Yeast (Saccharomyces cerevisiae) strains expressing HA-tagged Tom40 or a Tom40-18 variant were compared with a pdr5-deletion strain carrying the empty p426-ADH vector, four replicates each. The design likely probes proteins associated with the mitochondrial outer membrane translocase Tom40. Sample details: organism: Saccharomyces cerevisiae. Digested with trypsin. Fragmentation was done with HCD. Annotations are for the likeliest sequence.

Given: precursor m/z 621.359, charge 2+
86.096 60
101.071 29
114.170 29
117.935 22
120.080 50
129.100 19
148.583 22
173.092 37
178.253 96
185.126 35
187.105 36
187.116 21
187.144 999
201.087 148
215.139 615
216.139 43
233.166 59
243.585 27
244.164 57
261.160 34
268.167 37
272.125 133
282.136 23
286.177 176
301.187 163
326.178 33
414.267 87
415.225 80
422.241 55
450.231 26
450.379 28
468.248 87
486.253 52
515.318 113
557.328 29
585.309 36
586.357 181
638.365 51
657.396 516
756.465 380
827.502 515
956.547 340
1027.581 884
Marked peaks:
244.164 y2 +PK
956.547 y8
1027.581 y9 +A
215.139 b2 +TI
286.177 b3 +A
268.167 b3-H2O
187.144 a2
86.096 L/I immonium
101.071 Q immonium
Peptide matches:
1) TIADIQKDLPK (70%)